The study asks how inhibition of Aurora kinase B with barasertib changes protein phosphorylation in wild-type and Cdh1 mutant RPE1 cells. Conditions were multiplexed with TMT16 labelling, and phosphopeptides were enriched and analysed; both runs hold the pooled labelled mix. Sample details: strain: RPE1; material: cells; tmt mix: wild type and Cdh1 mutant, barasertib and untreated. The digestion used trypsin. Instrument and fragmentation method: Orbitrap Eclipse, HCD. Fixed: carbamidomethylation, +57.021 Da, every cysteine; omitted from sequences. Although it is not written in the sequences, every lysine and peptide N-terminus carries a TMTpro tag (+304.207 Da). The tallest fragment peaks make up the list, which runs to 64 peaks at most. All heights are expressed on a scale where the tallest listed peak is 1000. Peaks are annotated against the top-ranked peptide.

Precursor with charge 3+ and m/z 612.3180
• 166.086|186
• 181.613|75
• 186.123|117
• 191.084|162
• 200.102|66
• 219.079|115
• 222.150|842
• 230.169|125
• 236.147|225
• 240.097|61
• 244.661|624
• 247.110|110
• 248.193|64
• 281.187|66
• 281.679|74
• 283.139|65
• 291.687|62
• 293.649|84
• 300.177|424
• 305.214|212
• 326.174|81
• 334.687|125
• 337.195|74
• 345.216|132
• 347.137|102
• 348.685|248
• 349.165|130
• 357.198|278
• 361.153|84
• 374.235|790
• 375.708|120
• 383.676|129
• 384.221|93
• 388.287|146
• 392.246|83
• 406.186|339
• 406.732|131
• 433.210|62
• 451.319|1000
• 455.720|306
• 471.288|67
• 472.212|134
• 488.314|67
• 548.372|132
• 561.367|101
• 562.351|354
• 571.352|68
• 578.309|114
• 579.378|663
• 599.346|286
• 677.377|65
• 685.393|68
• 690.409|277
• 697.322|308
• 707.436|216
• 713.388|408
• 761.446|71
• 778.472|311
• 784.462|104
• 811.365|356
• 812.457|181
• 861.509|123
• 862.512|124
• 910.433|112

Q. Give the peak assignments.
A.
mz,ion
451.319,y1+ +K
579.378,y2+ +Q
707.436,y3+ +Q
778.472,y4+ +A
472.212,b1+ +S(ph)
697.322,b3+ +PQ
811.365,b4+ +N
910.433,b5+ +V
561.367,y2-H2O+
562.351,y2-NH3+
281.679,y2-NH3++
690.409,y3-NH3+
761.446,y4-NH3+
861.509,y5-CH4SO+
471.288,b2-H3PO4+
599.346,b3-H3PO4+
713.388,b4-H3PO4+
812.457,b5-H3PO4+
347.137,M(ox)AQ internal
361.153,NVM(ox) internal
305.214,tag ion
862.512,y5-CH4SO+ 13C

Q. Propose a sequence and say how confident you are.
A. S(ph)PQNVM(ox)AQQK
Confidence: high
Next best: none close

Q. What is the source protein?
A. UPF0606 protein KIAA1549L (KIAA1549L, Q6ZVL6), residues 1310 to 1319.

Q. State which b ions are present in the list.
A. b1, b3, b4 and b5.

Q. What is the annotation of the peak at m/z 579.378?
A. That peak, m/z 579.378, is y2+: the last 2 residues (QK), charge 1+.